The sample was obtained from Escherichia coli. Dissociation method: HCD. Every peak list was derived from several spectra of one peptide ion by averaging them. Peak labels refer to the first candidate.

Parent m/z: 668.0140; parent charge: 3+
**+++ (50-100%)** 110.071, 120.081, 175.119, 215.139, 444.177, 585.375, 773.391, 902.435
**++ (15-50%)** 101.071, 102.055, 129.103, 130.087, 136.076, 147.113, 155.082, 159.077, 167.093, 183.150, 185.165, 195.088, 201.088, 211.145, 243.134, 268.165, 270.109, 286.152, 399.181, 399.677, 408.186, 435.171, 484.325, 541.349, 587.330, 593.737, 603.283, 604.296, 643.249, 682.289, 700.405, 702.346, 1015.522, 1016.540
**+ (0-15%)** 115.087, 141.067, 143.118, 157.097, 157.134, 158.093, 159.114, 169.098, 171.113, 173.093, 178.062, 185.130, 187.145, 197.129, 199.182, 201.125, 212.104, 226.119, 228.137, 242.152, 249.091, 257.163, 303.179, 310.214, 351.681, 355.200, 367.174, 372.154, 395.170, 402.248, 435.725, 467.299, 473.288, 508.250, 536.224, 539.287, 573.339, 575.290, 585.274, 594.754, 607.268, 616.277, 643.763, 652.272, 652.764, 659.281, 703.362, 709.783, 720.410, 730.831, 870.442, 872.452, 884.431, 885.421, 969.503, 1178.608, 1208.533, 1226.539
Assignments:
175.119 → y1
303.179 → y2
402.248 → y3
473.288 → y4
587.330 → y5
773.391 → y7
902.435 → y8
1015.522 → y9
249.091 → b2
603.283 → b6
702.346 → b7
158.093 → y1-NH3
286.152 → y2-NH3
884.431 → y8-H2O
539.287 → b6-CH4SO
585.274 → b6-H2O
870.442 → b9-H2O
969.503 → b10-H2O
575.290 → a6
268.165 → internal GPI
310.214 → internal PIV
355.200 → internal SGPI
372.154 → internal GENA
101.071 → Q immonium
102.055 → E immonium
604.296 → b6 isotope
885.421 → y8-H2O isotope
1016.540 → y9 isotope
Match: M[+15.9949]TSGPIVVSVLEGENAVQR
Confidence: very strong, 99%
Mods: oxidation on M1
Molecular formula: C84H144N24O30S
Calculated monoisotopic mass: 2001.0201 Da
Bond coverage: 11 of 18
From protein: Nucleoside diphosphate kinase (ndk, P0A763)
Residues: 67-85
Organism: Escherichia coli
Order taken from the database: M1-T2, S3-I6, V8-V10, G13-E14